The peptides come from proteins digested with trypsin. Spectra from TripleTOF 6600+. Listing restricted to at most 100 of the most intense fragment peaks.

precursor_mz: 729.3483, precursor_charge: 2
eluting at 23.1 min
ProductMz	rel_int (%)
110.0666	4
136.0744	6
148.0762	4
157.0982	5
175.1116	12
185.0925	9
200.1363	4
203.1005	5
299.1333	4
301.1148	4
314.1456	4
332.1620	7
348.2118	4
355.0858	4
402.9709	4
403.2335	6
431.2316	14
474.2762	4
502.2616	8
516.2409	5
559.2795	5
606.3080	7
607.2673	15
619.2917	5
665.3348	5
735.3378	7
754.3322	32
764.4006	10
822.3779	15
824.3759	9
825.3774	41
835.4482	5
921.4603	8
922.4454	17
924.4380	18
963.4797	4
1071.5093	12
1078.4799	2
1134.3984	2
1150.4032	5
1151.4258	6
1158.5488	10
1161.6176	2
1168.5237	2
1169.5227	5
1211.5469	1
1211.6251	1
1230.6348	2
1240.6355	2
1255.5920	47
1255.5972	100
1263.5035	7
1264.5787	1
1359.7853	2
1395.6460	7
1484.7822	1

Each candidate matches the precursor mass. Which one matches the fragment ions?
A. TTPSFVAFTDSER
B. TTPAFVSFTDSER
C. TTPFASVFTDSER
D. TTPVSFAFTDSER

Option A.

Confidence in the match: very strong, 99%
Identified fragments:
185.0925,b2-H2O
203.1005,b2
332.1620,internal PSF
431.2316,internal PSFV
502.2616,internal PSFVA
516.2409,b5-H2O
607.2673,y5
619.2917,y11-H2O^2
754.3322,y6
825.3774,y7
924.4380,y8
1071.5093,y9
1158.5488,y10
1255.5972,y11